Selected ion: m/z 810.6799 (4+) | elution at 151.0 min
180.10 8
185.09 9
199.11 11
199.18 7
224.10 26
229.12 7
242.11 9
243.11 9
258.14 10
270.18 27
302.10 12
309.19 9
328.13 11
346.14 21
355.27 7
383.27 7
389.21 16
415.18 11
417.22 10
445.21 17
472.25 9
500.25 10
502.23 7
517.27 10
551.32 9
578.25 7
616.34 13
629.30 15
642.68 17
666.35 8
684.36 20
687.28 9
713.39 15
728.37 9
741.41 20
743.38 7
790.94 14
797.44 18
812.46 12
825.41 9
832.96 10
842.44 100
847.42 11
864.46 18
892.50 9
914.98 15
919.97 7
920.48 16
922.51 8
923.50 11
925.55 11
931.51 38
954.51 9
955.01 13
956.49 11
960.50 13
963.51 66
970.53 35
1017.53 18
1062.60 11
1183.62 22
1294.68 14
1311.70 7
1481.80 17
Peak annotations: 389.21 is y3 +NQK | 517.27 is y4 +Q | 616.34 is y5 +V | 842.44 is y7 +PE | 970.53 is y8 +K | 1311.70 is y11 +QNV | 1481.80 is y13 +GL | 741.41 is y13^2 | 790.94 is y14^2 +V | 864.46 is y15^2 +M[+15.9949] | 914.98 is y16^2 +T | 963.51 is y17^2 +P | 642.68 is y17^3 | 270.18 is b3 +VGL | 383.27 is b4 +I | 684.36 is b7 +DAD | 797.44 is b8 +L | 960.50 is b9 +Y | 1017.53 is b10 +G | 258.14 is y2-17 | 500.25 is y4-17 | 825.41 is y7-17 | 1294.68 is y11-17 | 931.51 is y17-64^2 | 954.51 is y17-18^2 | 551.32 is b6-18 | 666.35 is b7-18 | 355.27 is a4 | 185.09 is PS internal | 199.11 is PT internal | 224.10 is GPS-18 internal | 229.12 is ID internal | 242.11 is GPS internal | 243.11 is QN internal | 302.10 is DAD internal | 328.13 is PTM[+15.9949]-18 internal | 346.14 is PTM[+15.9949] internal | 415.18 is IDAD internal | 417.22 is M[+15.9949]VGL internal | 445.21 is PTM[+15.9949]V internal | 502.23 is PTM[+15.9949]VG internal | 955.01 is y17-18^2 iso1
Possible sequences:
1) VGLIDADLYGPSIPTM[+15.9949]VGLQNVKPEVQNQK, probability 0.99
Explained intensity: 76%
Cleavages seen: 17 of 29
Protein match: Iron-sulfur cluster carrier protein (CT1785, Q8KBK2)
Residues: 153-182
Organism: Chlorobaculum tepidum

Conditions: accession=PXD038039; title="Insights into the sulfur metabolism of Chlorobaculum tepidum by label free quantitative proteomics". Sample from Chlorobaculum tepidum TLS. Experimental condition: material: whole cell lysate; time: 20 hours post incubation. The digesting enzyme was trypsin. The fragments were produced by HCD.